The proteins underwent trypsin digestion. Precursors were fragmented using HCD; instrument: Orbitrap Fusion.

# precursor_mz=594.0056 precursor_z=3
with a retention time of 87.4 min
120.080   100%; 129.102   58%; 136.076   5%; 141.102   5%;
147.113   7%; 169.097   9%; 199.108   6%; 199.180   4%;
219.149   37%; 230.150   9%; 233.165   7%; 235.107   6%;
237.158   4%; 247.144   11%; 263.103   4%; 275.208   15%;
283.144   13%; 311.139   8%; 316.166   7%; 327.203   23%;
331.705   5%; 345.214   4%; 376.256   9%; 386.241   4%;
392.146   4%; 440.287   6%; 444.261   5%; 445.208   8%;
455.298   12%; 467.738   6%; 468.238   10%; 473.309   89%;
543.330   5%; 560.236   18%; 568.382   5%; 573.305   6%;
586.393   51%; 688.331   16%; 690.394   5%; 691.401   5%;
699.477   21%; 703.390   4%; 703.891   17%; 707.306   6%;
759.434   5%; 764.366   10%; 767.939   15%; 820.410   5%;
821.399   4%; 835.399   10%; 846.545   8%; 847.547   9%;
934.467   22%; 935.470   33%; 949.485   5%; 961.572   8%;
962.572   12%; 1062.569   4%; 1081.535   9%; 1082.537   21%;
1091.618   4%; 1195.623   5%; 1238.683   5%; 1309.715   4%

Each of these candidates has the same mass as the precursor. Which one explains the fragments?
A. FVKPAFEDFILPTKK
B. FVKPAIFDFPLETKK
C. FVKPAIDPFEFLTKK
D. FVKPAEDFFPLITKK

FVKPAFEDFILPTKK, labeled A.

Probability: 0.99
Assignments:
ion	m/z
imm(F)	120.080
y(1)-H2O+	129.102
int. PA-CO	141.102
y(1)+	147.113
int. PA	169.097
int. PT	199.108
a(2)+	219.149
int. TK	230.150
int. DF-CO	235.107
y(4)++	237.158
b(2)+	247.144
int. DF	263.103
y(2)+	275.208
int. PAF	316.166
int. PTK	327.203
y(3)+	376.256
int. FED	392.146
int. LPTK	440.287
int. KPAF	444.261
int. PAFE	445.208
y(4)-H2O+	455.298
b(8)++	467.738
y(4)+	473.309
b(5)+	543.330
int. PAFED	560.236
y(5)-H2O+	568.382
y(5)+	586.393
b(6)+	690.394
y(6)+	699.477
y(12)++	703.390
int. PAFEDF	707.306
y(7)+	846.545
b(8)+	934.467
y(8)+	961.572
b(9)+	1081.535